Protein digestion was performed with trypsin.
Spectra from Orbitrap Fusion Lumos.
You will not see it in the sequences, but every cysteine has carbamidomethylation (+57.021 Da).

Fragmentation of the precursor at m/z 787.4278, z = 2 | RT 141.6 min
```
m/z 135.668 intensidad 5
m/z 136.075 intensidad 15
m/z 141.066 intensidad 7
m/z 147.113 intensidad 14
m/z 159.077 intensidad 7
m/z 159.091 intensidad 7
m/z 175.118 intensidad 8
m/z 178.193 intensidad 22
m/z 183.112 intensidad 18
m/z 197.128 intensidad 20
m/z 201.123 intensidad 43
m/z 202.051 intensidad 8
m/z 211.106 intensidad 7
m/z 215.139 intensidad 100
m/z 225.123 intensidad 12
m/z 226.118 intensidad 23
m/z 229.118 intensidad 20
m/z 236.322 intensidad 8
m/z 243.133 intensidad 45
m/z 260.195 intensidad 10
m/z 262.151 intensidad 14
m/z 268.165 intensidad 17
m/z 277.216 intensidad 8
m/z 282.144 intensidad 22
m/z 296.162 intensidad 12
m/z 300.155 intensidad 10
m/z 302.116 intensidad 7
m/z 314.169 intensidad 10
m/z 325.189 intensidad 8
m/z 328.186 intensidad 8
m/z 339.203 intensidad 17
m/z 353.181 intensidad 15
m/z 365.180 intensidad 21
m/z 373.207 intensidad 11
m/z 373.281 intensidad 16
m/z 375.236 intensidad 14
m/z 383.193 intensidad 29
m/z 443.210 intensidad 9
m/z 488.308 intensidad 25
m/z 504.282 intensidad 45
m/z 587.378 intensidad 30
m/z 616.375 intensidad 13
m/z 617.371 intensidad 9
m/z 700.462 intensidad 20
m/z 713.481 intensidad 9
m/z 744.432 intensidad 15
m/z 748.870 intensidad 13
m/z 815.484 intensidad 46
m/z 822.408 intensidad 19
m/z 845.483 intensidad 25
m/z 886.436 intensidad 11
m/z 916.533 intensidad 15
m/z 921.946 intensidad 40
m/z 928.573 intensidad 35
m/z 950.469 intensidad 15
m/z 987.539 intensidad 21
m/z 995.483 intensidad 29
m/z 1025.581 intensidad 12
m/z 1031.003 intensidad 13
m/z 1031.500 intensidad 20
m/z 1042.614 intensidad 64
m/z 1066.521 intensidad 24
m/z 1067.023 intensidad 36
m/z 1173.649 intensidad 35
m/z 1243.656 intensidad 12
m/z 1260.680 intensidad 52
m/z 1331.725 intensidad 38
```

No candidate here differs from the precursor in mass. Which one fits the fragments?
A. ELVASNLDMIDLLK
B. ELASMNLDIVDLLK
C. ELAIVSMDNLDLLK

Final answer: B, ELASMNLDIVDLLK.

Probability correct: 0.99
Fragment matches: internal-AS-18 141.066; y1 147.113; internal-AS 159.077; internal-LD-28 201.123; a2 215.139; b2-18 225.123; internal-LD 229.118; b2 243.133; y2 260.195; b3-18 296.162; b3 314.169; internal-DIV 328.186; y3 373.281; b4-18 383.193; internal-DIVD 443.210; y4 488.308; y5 587.378; y6 700.462; y7 815.484; y8 928.573; y9-17 1025.581; y9 1042.614; y10 1173.649; y11-17 1243.656; y11 1260.680; y12 1331.725